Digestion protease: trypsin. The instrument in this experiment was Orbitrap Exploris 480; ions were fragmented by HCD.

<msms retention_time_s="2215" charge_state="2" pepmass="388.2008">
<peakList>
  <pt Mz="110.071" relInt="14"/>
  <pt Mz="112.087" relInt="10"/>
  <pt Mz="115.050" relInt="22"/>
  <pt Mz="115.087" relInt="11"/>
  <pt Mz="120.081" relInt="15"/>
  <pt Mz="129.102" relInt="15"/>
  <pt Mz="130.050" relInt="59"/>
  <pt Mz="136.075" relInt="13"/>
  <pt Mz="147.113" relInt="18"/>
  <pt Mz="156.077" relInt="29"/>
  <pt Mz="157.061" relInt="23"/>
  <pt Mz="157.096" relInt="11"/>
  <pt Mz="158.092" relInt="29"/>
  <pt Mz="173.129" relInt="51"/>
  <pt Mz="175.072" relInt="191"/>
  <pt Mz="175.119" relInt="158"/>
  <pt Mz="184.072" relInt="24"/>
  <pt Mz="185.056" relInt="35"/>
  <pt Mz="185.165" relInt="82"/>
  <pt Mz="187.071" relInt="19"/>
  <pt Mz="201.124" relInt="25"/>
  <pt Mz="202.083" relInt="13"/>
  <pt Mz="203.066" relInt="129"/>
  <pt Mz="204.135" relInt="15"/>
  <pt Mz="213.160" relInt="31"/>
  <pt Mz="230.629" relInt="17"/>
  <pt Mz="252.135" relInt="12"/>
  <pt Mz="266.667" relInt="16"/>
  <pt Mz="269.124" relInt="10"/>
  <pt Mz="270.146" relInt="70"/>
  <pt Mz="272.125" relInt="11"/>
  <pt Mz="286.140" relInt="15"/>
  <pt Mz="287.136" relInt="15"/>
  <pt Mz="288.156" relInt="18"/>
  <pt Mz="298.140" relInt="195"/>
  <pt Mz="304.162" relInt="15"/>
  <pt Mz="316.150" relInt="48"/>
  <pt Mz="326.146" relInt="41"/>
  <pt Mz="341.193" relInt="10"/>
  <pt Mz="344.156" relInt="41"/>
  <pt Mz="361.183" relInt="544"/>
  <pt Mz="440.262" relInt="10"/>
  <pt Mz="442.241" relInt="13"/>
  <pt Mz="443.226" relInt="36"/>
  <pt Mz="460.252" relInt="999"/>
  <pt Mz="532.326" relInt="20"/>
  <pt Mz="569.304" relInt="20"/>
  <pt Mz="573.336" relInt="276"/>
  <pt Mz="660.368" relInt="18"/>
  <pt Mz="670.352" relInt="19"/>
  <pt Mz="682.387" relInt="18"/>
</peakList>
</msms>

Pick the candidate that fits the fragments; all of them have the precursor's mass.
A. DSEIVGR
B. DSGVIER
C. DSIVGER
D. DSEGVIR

Which one? C, DSIVGER. Number of matched b and y ions: 4 for A, 5 for B, 9 for C and 4 for D.

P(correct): 99%
Ion assignments: y1 at 175.119, y2 at 304.162, y3 at 361.183, y4 at 460.252, y4^2+ at 230.629, y5 at 573.336, y6 at 660.368, b2 at 203.066, b3 at 316.150, y1-NH3 at 158.092, y2-NH3 at 287.136, y3-NH3 at 344.156, y4-H2O at 442.241, y4-NH3 at 443.226, b2-H2O at 185.056, b3-H2O at 298.140, a2 at 175.072, a3 at 288.156, int VG-CO at 129.102, int VG at 157.096, int SI-CO at 173.129, int IV-CO at 185.165, int GE at 187.071, int SI at 201.124, int IV at 213.160, int VGE at 286.140, Imm-R-NH3 at 112.087